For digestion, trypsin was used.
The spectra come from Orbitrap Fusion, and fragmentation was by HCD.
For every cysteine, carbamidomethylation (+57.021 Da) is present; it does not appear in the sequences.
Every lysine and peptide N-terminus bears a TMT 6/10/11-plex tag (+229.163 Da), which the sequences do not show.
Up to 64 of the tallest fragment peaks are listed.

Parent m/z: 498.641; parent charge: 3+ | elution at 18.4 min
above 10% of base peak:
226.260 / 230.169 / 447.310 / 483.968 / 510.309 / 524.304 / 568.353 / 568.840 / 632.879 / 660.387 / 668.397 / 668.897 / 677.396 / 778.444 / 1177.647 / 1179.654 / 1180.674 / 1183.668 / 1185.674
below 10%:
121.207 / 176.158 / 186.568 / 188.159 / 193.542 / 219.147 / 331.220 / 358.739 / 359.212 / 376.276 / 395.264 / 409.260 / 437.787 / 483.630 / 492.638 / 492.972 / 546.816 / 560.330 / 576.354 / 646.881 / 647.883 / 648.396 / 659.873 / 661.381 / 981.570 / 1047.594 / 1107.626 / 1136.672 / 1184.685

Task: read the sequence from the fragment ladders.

Converting the precursor at m/z 498.641 (3+) to neutral mass gives 1492.901 Da.

For the y series, read from the C-terminus and start from water plus a proton (19.018):
y1 376.276: +357.258 = K(+229.16)
y2 447.310: +71.034 = A
y3 576.354: +129.044 = E
y4 677.396: +101.042 = T
y5 778.444: +101.048 = T
Last y -> MH+ (whole peptide): 715.46 = a gap, perhaps E + K(+229.16), after taking off the terminal +229.16

Here is the b series, read from the N-terminus and starting from a proton (1.007):
b1 359.212: +358.205 = E with the terminal +229.16
b ion 1047.594: +688.382 = residues not identified by this step
Going from the last b ion to the whole peptide (MH+ minus water): 428.30 = a gap, perhaps A + K(+229.16)

Across the two ladders, b 359.212 to the complement of y 778.444: 357.26 = K(+229.16)

The match is the peptide EKTTEAK. Its calculated mass is 1492.907 Da.

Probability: 0.95
Ion assignments: whole tag (230.169); a1 (331.220); b2(2+) (358.739); b1 (359.212); y1 (376.276); b3(2+) (409.260); y2 (447.310); prec-H2O(3+) (492.638); prec-NH3(3+) (492.972); b5(2+) (524.304); y6(2+) (568.353); y3 (576.354); y4 (677.396); y5 (778.444); b5 (1047.594)